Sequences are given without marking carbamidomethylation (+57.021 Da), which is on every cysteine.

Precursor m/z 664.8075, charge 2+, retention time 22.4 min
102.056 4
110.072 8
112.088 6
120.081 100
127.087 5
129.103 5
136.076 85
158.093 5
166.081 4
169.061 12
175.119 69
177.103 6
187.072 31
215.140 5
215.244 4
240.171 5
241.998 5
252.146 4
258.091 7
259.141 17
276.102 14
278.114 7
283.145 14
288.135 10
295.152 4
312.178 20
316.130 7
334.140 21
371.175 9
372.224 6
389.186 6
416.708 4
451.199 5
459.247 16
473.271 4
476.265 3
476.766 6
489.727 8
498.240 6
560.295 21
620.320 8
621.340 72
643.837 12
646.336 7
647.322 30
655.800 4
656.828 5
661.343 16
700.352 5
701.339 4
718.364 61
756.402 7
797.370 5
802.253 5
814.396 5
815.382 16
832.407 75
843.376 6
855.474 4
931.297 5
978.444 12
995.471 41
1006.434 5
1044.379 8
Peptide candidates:
1) EGFYNGTTFHR, 99%
Elemental formula: C60H81N17O18; Explained intensity: 68%; Protein match: Peptidyl-prolyl cis-trans isomerase (ppiB, A0A0S4KTT3); Protein positions: 46-56; Protein's organism: Candidatus Nitrospira; Precursor neutral mass: 1327.600 Da; Order taken from the database: E1-G2
Fragment ions: y1 at 175.12 | y2 at 312.18 | y3 at 459.25 | y4 at 560.30 | y5 at 661.34 | y6 at 718.36 | y7 at 832.41 | y7++ at 416.71 | y8 at 995.47 | y8++ at 498.24 | b2 at 187.07 | b3 at 334.14 | y1-NH3 at 158.09 | y2-NH3 at 295.15 | y6-H2O at 700.35 | y6-NH3 at 701.34 | y7-H2O at 814.40 | y7-NH3 at 815.38 | y8-NH3 at 978.44 | y8-NH3++ at 489.73 | b2-H2O at 169.06 | b3-H2O at 316.13 | a1 at 102.06 | parent-H2O++ at 655.80 | internal YN at 278.11 | Imm-H at 110.07 | Imm-R-NH3 at 112.09 | Imm-F at 120.08 | Imm-Y at 136.08

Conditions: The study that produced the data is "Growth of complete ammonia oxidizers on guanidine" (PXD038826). The sample material stems from Candidatus Nitrospira inopinata. Enzyme used for proteolysis: trypsin. How were the spectra acquired? On Q Exactive HF, using HCD.